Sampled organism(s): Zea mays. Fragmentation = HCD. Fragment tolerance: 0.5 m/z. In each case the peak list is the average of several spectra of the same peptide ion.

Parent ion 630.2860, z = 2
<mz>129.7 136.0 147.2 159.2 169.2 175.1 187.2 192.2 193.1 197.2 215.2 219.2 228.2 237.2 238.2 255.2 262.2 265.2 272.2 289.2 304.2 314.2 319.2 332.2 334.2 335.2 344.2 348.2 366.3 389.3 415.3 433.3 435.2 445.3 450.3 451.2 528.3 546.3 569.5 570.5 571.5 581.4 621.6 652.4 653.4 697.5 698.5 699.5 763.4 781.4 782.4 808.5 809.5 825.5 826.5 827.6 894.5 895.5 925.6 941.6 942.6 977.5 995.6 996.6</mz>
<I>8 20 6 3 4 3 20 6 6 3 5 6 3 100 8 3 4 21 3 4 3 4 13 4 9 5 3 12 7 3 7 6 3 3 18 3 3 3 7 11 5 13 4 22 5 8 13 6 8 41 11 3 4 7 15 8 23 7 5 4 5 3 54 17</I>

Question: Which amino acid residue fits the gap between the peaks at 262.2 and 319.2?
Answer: It works out to 57.0, which fits glycine (G) (residue mass 57.0).

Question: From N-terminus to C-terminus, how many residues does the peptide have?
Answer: 11 amino acid residues.

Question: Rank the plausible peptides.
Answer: TYTIEAMMGDK, probability 0.99

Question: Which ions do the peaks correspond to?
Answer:
ion	m/z
y1	147.2
y2	262.2
y3	319.2
y4	450.3
y5	581.4
y6	652.4
y7	781.4
y8	894.5
y9	995.6
b2	265.2
b3	366.3
b8	941.6
y4-NH3	433.3
y7-H2O	763.4
y9-H2O	977.5
b3-H2O	348.2
a2	237.2
Imm-Y	136.0
y6 iso1	653.4
y7 iso1	782.4
y8 iso1	895.5
y9 iso1	996.6

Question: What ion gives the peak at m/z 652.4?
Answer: Peak at m/z 652.4, assigned y6: the last 6 residues (AMMGDK), charge 1+.